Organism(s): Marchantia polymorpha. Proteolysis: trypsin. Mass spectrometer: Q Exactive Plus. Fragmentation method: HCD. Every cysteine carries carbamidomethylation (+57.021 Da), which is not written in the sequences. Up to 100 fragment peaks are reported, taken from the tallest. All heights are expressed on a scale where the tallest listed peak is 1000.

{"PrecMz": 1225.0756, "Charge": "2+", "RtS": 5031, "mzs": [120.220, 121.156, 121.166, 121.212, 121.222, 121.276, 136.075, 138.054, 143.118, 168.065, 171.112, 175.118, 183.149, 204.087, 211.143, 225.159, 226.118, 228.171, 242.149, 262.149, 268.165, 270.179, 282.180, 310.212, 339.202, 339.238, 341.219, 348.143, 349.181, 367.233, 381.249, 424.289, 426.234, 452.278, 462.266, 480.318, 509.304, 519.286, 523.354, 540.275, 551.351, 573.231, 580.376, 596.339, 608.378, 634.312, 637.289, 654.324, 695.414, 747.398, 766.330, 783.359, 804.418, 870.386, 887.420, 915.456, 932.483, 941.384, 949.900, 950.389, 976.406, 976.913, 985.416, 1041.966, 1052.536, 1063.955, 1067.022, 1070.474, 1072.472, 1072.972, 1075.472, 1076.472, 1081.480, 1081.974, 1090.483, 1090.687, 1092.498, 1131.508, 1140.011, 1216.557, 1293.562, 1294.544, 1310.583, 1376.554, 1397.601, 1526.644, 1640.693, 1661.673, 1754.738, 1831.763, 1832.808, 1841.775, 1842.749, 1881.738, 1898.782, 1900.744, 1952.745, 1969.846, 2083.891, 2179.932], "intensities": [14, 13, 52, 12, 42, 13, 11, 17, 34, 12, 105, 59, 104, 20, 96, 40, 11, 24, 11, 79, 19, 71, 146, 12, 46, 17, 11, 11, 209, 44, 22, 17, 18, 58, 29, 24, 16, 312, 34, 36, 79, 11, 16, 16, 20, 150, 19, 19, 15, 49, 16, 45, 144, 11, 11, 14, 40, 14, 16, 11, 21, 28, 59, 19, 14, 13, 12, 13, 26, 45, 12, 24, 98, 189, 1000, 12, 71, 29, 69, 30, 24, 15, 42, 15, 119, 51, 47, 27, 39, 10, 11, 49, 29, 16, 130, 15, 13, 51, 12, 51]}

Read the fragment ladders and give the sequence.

A precursor at m/z 1225.0756 with charge 2+ means a neutral mass of 2448.137 Da.

Take water plus a proton (19.018) as the start and read the y series from the C-terminus:
y1 175.118: +156.100 = R
y2 262.149: +87.031 = S
y3 349.181: +87.032 = S
y4 462.266: +113.085 = L/I
y5 519.286: +57.020 = G
y6 634.312: +115.026 = D
y7 747.398: +113.086 = L/I
y8 804.418: +57.020 = G
y9 932.483: +128.065 = Q
y10 1092.498: +160.015 = C(+57.02)
y? 1310.583: +218.085 = possibly A + M(+15.99), or M + S
y? 1397.601: +87.018 = S
y? 1526.644: +129.043 = E
y? 1640.693: +114.049 = N
y? 1754.738: +114.045 = N
y? 1841.775: +87.037 = S
y? 1898.782: +57.007 = G
Intact peptide (MH+) less the final y ion: 550.36 = a stretch of undetermined residues

b series, read from the N-terminus, starting from a proton (1.007):
b2 171.112: +170.105 = possibly A + V, or G + L/I
b3 270.179: +99.067 = V
b4 367.233: +97.054 = P
b5 480.318: +113.085 = L/I
b6 551.351: +71.033 = A
b7 608.378: +57.027 = G
b8 695.414: +87.036 = S
b? 1052.536: +357.122 = a stretch of undetermined residues

Combined: <gap 170.105>VPLAGSNNES<gap 218.085>CQGLDGLSSR. These steps give only the mass of each gap. Mass does not tell L from I, so L stands for either.

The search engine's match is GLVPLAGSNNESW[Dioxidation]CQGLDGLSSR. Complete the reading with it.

GL weighs 170.106, for the gap of 170.105.
W[Dioxidation] weighs 218.069, for the gap of 218.085.
Calculated mass 2448.134 Da; observed 2448.137 Da.

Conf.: very likely, 90%
Peak assignments:
y1 +R 175.118
y2 +S 262.149
y3 +S 349.181
y4 +L 462.266
y5 +G 519.286
y6 +D 634.312
y7 +L 747.398
y8 +G 804.418
y9 +Q 932.483
y10 +C 1092.498
y11 +W[Dioxidation] 1310.583
y12 +S 1397.601
y13 +E 1526.644
y14 +N 1640.693
y15 +N 1754.738
y16 +S 1841.775
y17 +G 1898.782
y17(2+) 949.900
y18 +A 1969.846
y18(2+) 985.416
y19(2+) +L 1041.966
y20 +P 2179.932
y20(2+) 1090.483
y21(2+) +V 1140.011
b2 +GL 171.112
b3 +V 270.179
b4 +P 367.233
b5 +L 480.318
b6 +A 551.351
b7 +G 608.378
b8 +S 695.414
b11 +NNE 1052.536
y9-17 915.456
y10-17 1075.472
y11-17 1293.562
y17-17 1881.738
y17-17(2+) 941.384
y18-18(2+) 976.406
y18-17(2+) 976.913
y20-18(2+) 1081.480
y20-17(2+) 1081.974
y21-17(2+) 1131.508
a2 143.118
a4 339.238
a7 580.376
p-17(2+) 1216.557
PL-28 internal 183.149
PL internal 211.143
LAG internal 242.149
PLA internal 282.180
LVP internal 310.212
PLAG internal 339.202
VPLA internal 381.249
PLAGS internal 426.234
PLAGSN internal 540.275